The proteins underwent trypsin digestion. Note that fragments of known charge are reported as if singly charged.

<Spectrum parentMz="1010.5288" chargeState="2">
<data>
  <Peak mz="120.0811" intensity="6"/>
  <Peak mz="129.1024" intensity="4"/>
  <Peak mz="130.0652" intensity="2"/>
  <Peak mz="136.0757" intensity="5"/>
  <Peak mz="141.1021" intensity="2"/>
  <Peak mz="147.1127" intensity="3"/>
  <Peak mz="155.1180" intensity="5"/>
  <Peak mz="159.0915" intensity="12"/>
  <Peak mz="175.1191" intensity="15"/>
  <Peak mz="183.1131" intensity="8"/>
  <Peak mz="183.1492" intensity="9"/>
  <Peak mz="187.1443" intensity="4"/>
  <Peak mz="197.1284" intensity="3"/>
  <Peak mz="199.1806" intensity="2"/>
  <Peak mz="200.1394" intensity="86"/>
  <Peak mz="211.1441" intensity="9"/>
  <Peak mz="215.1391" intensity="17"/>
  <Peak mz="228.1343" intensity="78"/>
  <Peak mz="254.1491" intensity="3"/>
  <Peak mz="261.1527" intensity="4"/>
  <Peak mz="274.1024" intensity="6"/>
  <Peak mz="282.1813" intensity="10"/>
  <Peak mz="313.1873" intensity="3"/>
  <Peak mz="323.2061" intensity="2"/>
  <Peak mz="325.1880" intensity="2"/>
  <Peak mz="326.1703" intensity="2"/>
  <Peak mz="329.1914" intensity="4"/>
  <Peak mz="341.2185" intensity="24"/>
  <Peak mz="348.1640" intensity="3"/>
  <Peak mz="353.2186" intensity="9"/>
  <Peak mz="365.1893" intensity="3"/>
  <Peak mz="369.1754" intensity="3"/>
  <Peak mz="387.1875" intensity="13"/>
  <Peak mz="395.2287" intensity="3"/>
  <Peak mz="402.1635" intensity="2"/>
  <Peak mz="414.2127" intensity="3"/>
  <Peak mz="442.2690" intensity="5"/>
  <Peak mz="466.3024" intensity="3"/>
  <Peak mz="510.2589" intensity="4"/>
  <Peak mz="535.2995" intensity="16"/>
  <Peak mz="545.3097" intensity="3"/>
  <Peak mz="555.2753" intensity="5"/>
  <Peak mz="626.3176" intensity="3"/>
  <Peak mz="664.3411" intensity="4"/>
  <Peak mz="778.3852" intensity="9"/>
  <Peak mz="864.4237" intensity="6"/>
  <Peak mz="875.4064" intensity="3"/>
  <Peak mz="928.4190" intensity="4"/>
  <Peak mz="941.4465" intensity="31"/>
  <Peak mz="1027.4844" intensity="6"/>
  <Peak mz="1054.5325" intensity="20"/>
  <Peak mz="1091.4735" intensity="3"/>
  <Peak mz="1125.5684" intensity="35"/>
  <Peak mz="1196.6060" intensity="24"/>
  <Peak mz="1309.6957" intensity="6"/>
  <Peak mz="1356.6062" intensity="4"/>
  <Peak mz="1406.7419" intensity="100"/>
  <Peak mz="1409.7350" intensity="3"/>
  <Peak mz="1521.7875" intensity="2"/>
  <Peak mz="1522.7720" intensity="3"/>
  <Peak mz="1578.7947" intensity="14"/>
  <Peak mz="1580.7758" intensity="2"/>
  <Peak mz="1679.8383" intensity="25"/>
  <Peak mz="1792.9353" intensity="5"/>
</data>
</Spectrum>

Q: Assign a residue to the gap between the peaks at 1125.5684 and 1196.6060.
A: A gap of 71.0376 fits alanine (A), residue mass 71.0371.

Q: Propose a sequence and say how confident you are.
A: NIITGDPLAAIYNEGIW[Trp->Kynurenin]R, probability 90%

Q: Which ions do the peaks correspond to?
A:
| m/z | ion |
|---|---|
| 175.1191 | y1 |
| 365.1893 | y2 |
| 535.2995 | y4 |
| 664.3411 | y5 |
| 778.3852 | y6 |
| 941.4465 | y7 |
| 1054.5325 | y8 |
| 1125.5684 | y9 |
| 1196.6060 | y10 |
| 1309.6957 | y11 |
| 1406.7419 | y12 |
| 1578.7947 | y14 |
| 1679.8383 | y15 |
| 1792.9353 | y16 |
| 228.1343 | b2 |
| 341.2185 | b3 |
| 442.2690 | b4 |
| 348.1640 | y2-17 |
| 323.2061 | b3-18 |
| 200.1394 | a2 |
| 183.1492 | internal PL-28 |
| 187.1443 | internal IT-28 |
| 197.1284 | internal IT-18 |
| 211.1441 | internal PL |
| 215.1391 | internal IT |
| 274.1024 | internal TGD |
| 282.1813 | internal PLA |
| 326.1703 | internal DPL |
| 353.2186 | internal PLAA |
| 387.1875 | internal ITGD |
| 466.3024 | internal PLAAI |
| 136.0757 | Imm-Y |
| 159.0915 | Imm-W |

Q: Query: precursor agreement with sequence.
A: Theory gives m/z 1010.5285; the error is then +0.3 ppm.

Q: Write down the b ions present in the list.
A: b2, b3 and b4.

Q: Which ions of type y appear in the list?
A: y1, y2, y4, y5, y6, y7, y8, y9, y10, y11, y12, y14, y15 and y16.

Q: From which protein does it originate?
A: Centromere protein L (LOC118265657, A0A2H1W3H5, Spodoptera frugiperda), residues 20 to 37.